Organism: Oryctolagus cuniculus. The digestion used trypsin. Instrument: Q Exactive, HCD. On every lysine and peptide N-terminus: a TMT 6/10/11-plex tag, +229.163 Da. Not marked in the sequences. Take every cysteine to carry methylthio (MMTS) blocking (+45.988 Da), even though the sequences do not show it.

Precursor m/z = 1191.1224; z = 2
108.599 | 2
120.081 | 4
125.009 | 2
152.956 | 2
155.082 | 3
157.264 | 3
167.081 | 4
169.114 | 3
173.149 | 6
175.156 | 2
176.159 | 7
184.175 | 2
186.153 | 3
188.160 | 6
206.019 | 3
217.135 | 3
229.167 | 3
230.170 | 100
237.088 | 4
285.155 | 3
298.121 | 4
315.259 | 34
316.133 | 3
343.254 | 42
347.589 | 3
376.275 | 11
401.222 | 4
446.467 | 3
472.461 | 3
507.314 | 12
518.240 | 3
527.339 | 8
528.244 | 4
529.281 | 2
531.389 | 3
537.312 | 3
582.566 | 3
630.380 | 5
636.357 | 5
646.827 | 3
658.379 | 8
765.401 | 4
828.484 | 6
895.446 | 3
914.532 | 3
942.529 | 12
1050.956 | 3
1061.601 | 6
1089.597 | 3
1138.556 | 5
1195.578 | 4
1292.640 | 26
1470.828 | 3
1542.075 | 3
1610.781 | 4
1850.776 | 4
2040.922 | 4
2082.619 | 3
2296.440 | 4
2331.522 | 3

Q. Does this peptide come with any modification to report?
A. None.

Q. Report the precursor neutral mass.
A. M = (m/z − 1.00728) × 2 = 2380.230 Da.

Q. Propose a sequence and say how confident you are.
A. {"LPSMLGNFPGPFEEEMK": "near certain"}

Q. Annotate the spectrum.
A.
376.275  y_1+
507.314  y_2+
636.357  y_3+
765.401  y_4+
1138.556  y_7+
1195.578  y_8+
1292.640  y_9+
646.827  y_9++
1610.781  y_12+
343.254  b_1+
527.339  b_3+
658.379  b_4+
828.484  b_6+
942.529  b_7+
1089.597  b_8+
315.259  a_1+
630.380  a_4+
914.532  a_7+
1061.601  a_8+
155.082  int PG
285.155  int LGN
298.121  int PSM-H2O
316.133  int PSM
528.244  int PGPFE
120.081  imm. F
230.170  intact tag

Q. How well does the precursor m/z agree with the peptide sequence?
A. +3.8 ppm, based on a calculated m/z of 1191.1179.

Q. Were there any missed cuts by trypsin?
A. Missed sites: 0.